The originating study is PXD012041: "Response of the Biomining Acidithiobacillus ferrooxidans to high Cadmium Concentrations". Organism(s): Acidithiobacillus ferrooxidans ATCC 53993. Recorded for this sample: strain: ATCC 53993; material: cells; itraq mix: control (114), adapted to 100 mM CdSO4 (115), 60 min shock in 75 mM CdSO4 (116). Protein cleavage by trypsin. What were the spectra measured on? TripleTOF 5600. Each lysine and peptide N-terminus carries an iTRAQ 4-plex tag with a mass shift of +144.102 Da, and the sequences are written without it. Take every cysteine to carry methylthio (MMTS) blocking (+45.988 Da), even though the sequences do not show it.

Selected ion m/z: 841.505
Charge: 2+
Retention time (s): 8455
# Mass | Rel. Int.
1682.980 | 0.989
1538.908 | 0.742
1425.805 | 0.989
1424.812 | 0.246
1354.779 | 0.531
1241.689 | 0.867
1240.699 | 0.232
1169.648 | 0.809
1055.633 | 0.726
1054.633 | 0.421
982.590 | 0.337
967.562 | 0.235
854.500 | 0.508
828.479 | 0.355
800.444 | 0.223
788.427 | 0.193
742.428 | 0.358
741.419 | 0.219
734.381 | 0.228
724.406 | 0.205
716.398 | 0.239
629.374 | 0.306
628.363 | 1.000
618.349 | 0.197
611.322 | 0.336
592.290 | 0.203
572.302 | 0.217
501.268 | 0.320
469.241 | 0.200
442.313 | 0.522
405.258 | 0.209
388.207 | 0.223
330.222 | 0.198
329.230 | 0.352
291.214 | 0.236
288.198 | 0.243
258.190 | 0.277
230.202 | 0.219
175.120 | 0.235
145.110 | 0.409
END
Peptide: IALADSLILGPGEIR
Certainty: confident, 99%
Other contenders: none found
Modified residues: only the fixed ones
Calculated monoisotopic mass: 1680.9896 Da
Matched intensity: 36%
Protein match: Ribonuclease 3 (rnc, A0A2W1K518)
Neutral mass: 1680.995 Da
Residues whose order the peaks leave open: S6-L7, L9-E13
Matched peaks:
m/z 175.12: y1 +R
m/z 288.20: y2 +I
m/z 741.42: y7
m/z 854.50: y8 +I
m/z 1054.63: y10 +SL
m/z 1169.65: y11 +D
m/z 1240.70: y12 +A
m/z 1424.81: y14 +AL
m/z 258.19: b1 +I
m/z 329.23: b2 +A
m/z 442.31: b3 +L
m/z 828.48: b7
m/z 611.32: y6-NH3
m/z 724.41: y7-NH3
m/z 230.20: a1
m/z 145.11: cleaved tag